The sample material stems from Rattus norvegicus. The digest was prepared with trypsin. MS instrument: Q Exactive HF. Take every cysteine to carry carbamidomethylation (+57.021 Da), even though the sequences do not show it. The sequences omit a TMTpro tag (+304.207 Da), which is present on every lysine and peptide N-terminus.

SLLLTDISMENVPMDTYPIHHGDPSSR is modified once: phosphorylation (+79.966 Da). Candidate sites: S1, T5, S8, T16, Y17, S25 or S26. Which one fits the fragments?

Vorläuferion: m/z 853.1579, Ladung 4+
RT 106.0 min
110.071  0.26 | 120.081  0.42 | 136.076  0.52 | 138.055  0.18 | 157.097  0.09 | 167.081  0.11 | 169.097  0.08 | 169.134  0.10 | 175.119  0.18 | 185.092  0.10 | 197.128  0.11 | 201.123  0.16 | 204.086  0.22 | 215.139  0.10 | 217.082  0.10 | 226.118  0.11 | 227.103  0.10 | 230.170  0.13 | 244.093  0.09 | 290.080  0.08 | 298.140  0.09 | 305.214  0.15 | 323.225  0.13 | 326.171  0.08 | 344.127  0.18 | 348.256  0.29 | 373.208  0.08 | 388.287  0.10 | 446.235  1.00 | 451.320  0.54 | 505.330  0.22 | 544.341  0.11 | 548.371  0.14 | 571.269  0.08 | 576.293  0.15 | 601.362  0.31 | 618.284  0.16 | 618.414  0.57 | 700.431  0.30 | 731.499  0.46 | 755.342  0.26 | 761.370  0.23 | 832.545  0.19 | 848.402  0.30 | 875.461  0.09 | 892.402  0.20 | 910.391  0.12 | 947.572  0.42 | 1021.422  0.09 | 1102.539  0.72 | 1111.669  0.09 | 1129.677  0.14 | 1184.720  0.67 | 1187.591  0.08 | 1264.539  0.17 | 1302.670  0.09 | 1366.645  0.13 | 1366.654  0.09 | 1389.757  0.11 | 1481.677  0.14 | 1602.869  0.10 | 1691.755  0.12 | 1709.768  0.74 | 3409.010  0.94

The answer is S8, corresponding to SLLLTDIS[Phospho]MENVPMDTYPIHHGDPSSR. Localization to S8 is in line with b(5) at 832.545 and b(6) at 947.572; localization to T5 is not. There is a fit between b(3) at 618.414, b(4) at 731.499 and b(6) at 947.572 and S8, and none between b(3) at 618.414, b(4) at 731.499 and b(6) at 947.572 and S1. There is a fit between y(12) at 1366.654, y(13) at 1481.677 and y(15) at 1709.768 and S8, and none between y(12) at 1366.654, y(13) at 1481.677 and y(15) at 1709.768 and T16.

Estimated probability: 99%
Assigned peaks:
110.07,immonium H
136.08,immonium Y
157.10,int PS-CO
167.08,int PS-H2O
169.13,int VP-CO
175.12,y(1)
185.09,int PS
197.13,int VP
215.14,int LT
217.08,int TD
244.09,int EN
298.14,y(8)+++
305.21,tag ion
344.13,int PMD
446.24,y(4)
505.33,b(2)
618.28,y(6)
618.41,b(3)
731.50,b(4)
755.34,y(7)
832.55,b(5)
892.40,y(8)
947.57,b(6)
1102.54,y(10)
1129.68,b(8)-H3PO4
1366.65,y(12)
1389.76,b(10)-H3PO4
1481.68,y(13)
1602.87,b(12)-H3PO4
1691.76,y(15)-H2O
1709.77,y(15)